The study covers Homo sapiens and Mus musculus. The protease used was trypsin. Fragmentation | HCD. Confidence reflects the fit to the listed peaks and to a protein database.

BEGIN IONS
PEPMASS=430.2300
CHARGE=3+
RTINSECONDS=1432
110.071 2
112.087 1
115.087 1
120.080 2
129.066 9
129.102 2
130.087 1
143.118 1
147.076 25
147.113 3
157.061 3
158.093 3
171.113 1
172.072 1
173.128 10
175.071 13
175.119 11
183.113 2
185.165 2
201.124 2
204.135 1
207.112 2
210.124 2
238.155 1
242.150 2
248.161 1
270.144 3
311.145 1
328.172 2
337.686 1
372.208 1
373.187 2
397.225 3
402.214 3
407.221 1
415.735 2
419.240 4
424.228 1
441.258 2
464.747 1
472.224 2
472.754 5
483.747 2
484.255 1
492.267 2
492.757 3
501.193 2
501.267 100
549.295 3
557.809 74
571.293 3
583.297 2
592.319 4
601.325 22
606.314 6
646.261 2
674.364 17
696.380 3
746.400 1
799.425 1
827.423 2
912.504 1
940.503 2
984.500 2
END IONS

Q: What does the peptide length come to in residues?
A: 12 amino acid residues.

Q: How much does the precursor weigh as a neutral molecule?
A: 1287.668 Da, which is the difference m/z − 1.00728 multiplied by 3.

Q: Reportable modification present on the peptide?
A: No reportable modification.

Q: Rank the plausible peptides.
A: SSLGNRPSAPFR
Probability: 99%
Other contenders: none close

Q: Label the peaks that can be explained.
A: 112.087 (R-NH3 immonium) | 120.080 (F immonium) | 143.118 (int. LG-CO) | 147.076 (a2) | 157.061 (b2-H2O) | 158.093 (y1-NH3) | 171.113 (int. LG) | 172.072 (int. GN) | 173.128 (int. SL-CO) | 175.071 (b2) | 175.119 (y1) | 183.113 (int. SL-H2O) | 201.124 (int. SL) | 210.124 (y3^2+) | 270.144 (b3-H2O) | 328.172 (int. GNR) | 337.686 (y6^2+) | 372.208 (y10^3+) | 402.214 (y3-NH3) | 407.221 (y7-NH3^2+) | 415.735 (y7^2+) | 419.240 (y3) | 424.228 (p-H2O^3+) | 441.258 (int. LGNR) | 472.754 (y8^2+) | 484.255 (b10^2+) | 492.267 (y9-H2O^2+) | 492.757 (y9-NH3^2+) | 501.267 (y9^2+) | 549.295 (y10-NH3^2+) | 557.809 (y10^2+) | 592.319 (y11-H2O^2+) | 601.325 (y11^2+) | 674.364 (y6) | 984.500 (y9-NH3)